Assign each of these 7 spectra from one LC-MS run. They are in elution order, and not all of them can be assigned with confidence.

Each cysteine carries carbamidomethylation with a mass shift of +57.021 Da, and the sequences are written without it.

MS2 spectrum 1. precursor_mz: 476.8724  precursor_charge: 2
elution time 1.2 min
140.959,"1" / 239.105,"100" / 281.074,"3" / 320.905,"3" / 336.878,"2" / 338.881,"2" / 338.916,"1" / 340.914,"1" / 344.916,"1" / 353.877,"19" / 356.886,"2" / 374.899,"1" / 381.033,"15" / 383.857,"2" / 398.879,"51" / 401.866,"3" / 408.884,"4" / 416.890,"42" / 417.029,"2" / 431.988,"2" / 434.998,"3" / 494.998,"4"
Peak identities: -
First choice: no peptide assigned
Observed mass: 951.730 Da

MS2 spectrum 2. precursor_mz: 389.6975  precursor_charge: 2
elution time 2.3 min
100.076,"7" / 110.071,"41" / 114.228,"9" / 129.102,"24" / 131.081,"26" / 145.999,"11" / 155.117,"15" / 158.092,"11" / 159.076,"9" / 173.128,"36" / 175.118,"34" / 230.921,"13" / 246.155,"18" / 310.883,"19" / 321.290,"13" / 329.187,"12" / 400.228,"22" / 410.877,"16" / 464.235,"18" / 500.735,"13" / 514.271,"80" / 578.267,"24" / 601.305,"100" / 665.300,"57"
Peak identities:
y1: 175.118
y2: 246.155
y5: 578.267
y6: 665.300
y1-NH3: 158.092
y4-CH4SO: 400.228
y5-CH4SO: 514.271
y6-CH4SO: 601.305
a2: 173.128
First choice: LSNAM(+15.99)AR
Probability correct: 99%
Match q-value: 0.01
Observed mass: 777.380 Da

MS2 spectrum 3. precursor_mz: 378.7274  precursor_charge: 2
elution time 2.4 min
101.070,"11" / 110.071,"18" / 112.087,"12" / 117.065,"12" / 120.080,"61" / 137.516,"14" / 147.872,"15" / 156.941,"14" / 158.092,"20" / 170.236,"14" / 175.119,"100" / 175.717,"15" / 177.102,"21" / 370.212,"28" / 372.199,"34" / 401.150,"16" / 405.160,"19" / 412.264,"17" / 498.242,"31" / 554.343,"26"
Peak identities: -
First choice: unidentified
Observed mass: 755.440 Da

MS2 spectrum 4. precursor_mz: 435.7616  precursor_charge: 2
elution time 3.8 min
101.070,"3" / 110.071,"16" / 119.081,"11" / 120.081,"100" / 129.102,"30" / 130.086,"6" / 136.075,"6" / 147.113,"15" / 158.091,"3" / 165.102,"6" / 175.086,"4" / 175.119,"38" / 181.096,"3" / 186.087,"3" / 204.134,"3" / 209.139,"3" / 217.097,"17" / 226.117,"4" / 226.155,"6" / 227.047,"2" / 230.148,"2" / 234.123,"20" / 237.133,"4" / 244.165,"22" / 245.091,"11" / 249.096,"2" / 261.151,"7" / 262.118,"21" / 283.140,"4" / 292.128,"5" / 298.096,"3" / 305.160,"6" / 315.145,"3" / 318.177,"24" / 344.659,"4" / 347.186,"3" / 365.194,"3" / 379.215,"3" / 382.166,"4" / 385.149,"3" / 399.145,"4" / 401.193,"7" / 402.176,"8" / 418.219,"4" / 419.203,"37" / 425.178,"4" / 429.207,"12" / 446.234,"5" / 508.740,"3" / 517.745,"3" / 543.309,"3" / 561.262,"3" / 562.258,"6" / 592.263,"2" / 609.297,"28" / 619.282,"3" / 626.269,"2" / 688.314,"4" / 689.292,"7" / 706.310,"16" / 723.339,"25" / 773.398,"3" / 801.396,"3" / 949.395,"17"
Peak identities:
y1: 147.113
y2: 204.134
y3: 318.177
y4: 446.234
b2: 226.155
y1-H2O: 129.102
y1-NH3: 130.086
y4-NH3: 429.207
Q immonium: 101.070
First choice: KPAKQNGK
Probability correct: 70%
Observed mass: 869.509 Da

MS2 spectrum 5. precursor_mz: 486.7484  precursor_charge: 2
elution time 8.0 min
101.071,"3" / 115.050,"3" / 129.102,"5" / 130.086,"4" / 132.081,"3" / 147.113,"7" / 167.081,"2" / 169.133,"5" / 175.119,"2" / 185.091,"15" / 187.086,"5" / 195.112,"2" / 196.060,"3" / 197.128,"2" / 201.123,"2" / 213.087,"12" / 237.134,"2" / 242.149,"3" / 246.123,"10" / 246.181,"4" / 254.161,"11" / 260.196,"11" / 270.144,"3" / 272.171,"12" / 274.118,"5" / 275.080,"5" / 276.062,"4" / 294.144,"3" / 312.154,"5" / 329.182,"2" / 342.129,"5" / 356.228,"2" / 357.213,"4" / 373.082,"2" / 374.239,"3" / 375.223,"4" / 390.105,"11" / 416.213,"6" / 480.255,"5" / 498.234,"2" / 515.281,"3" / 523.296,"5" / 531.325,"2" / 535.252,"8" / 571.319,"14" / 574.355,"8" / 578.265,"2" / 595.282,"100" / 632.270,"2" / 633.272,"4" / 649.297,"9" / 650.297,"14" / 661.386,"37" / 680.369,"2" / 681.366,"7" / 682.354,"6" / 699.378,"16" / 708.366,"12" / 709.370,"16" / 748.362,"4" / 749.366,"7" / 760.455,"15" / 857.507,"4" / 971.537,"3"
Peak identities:
y1: 175.119
y2: 272.171
y5: 571.319
y6: 699.378
b2: 274.118
y2-H2O: 254.161
y6-H2O: 681.366
y6-NH3: 682.354
a2: 246.123
Q immonium: 101.071
First choice: SWQGLEPR
Probability correct: 90%
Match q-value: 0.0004
Observed mass: 971.482 Da

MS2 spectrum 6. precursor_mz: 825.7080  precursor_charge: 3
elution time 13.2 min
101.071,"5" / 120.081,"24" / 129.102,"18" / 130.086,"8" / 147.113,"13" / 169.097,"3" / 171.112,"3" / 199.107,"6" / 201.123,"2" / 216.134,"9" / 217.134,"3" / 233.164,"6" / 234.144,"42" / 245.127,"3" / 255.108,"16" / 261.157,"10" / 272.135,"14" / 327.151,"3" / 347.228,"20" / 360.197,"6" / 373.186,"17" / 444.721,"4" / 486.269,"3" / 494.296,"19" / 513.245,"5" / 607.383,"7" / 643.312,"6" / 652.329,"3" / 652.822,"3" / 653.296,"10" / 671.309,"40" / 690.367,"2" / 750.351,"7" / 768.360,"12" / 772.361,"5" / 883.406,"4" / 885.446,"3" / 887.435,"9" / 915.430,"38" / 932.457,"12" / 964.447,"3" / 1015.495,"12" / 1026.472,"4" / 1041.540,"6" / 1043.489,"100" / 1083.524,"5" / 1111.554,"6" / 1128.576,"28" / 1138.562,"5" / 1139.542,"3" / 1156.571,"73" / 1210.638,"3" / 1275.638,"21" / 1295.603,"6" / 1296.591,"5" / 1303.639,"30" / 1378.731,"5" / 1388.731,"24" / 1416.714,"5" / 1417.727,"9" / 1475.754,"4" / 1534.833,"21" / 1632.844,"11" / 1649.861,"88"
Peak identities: -
First choice: unassigned
Observed mass: 2474.102 Da
Several fragments fit a peptide of similar m/z: DRPASGSPFQLFLSK [z=2] - y1 147.113, y2 234.144, b2 272.135, y3 347.228, y4 494.296, y5 607.383, b7 671.309, b8 768.360, b9 915.430, b10 1043.489, b11 1156.571, b12 1303.639, y13 1378.731, y14 1534.833

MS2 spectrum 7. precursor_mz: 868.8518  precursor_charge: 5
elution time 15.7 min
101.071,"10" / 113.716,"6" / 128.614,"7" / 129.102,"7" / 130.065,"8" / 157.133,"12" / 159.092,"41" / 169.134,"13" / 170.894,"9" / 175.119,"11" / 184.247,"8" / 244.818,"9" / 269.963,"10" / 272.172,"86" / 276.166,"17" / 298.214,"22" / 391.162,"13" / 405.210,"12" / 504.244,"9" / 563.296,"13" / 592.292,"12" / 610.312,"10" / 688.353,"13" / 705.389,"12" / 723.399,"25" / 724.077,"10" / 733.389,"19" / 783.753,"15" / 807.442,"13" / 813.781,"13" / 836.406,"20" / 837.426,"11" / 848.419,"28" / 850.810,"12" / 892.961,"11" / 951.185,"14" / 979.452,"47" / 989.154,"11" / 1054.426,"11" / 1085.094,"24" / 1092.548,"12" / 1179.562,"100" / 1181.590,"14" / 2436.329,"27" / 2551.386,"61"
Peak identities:
y1: 175.119
y2: 276.166
y3: 405.210
y6: 733.389
y7: 848.419
y8: 979.452
y9: 1092.548
y10: 1179.562
y12++: 688.353
b27+++: 951.185
Q immonium: 101.071
W immonium: 159.092
First choice: DPPQHFGGPPPLISPKPQLHAAPTALWNPVSLMDNTLETR
Probability correct: 90%
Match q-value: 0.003
Observed mass: 4339.223 Da

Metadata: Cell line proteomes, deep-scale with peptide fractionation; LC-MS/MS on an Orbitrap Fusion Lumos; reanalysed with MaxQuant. Enzyme: trypsin. Analysis was carried out on Orbitrap Fusion Lumos.